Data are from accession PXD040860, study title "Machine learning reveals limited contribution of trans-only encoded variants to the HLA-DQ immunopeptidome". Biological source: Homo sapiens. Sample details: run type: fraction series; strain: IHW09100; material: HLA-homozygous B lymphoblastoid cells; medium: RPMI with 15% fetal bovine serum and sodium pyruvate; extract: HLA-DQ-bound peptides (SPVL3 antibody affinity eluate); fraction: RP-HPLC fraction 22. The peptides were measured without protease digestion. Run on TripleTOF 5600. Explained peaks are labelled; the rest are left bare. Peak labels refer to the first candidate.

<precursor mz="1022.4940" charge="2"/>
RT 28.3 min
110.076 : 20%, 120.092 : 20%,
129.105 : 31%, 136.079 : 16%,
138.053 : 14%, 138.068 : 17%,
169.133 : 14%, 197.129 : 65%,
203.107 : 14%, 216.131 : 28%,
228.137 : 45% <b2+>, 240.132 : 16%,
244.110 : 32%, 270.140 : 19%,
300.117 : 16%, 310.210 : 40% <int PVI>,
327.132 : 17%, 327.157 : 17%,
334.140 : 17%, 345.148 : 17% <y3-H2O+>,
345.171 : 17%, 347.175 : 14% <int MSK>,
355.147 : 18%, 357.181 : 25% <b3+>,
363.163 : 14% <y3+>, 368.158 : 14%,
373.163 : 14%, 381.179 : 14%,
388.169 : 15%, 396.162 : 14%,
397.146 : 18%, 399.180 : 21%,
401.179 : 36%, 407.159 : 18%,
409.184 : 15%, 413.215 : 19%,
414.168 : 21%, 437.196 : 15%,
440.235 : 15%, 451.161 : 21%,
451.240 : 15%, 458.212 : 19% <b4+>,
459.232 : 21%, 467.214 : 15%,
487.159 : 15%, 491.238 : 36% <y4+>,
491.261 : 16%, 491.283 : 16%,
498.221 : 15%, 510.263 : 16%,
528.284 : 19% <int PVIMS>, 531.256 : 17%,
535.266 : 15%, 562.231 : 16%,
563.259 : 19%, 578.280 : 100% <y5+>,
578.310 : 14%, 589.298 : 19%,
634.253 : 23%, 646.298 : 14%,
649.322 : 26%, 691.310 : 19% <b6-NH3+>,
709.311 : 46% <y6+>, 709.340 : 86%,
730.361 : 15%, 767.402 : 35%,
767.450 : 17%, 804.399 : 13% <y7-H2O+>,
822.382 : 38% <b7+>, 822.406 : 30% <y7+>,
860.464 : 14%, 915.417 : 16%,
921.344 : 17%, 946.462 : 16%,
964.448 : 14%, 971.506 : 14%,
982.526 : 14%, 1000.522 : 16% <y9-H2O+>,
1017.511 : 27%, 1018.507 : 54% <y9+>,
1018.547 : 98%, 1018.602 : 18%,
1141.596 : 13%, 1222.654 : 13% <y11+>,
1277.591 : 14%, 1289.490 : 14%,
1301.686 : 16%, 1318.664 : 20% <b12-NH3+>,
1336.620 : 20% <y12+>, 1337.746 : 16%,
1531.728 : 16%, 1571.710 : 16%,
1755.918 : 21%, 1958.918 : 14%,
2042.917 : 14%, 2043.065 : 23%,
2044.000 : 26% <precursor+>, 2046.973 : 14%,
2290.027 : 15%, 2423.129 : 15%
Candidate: INETSYNGFPVIMSKESQ [0.99]
Modified residues: none | Error: +5.6 ppm | Backbone bonds with an ion: 11 of 17 | Taxon: Homo sapiens | Precursor neutral mass: 2042.973 Da